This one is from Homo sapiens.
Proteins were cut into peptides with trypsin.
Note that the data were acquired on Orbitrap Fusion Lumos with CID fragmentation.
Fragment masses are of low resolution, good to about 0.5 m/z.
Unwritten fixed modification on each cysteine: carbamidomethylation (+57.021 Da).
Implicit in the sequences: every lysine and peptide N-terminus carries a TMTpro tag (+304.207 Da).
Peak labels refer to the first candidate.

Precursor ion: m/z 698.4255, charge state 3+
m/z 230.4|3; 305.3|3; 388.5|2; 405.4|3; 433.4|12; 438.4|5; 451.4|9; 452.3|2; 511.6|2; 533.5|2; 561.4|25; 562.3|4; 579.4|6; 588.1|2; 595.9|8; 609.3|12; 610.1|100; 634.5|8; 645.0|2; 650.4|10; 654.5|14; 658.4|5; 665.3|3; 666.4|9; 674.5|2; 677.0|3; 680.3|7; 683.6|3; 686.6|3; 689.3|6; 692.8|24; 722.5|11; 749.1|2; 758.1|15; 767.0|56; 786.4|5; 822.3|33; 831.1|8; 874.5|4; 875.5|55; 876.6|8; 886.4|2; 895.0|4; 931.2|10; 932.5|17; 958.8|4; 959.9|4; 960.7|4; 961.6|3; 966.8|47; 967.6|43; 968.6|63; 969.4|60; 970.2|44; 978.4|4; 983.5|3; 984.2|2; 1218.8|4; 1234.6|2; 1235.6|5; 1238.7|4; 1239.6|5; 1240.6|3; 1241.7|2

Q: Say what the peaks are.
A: 451.4 -> y1 | 579.4 -> y2 | 650.4 -> y3 | 875.5 -> y5 | 438.4 -> y5(2+) | 654.5 -> y6(2+) | 767.0 -> y8(2+) | 831.1 -> y9(2+) | 561.4 -> b2 | 786.4 -> b4 | 1218.8 -> b5 | 610.1 -> b5(2+) | 722.5 -> b7(2+) | 758.1 -> b8(2+) | 822.3 -> b9(2+) | 405.4 -> a1 | 533.5 -> a2 | 433.4 -> b1 or y1-H2O | 692.8 -> precursor-H2O(3+) | 452.3 -> y1 M+1 | 876.6 -> y5 M+1

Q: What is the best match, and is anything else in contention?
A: QQPQKPQAQK (prob. 99%)

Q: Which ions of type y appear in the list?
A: y1, y2, y3, y5, y6, y8 and y9.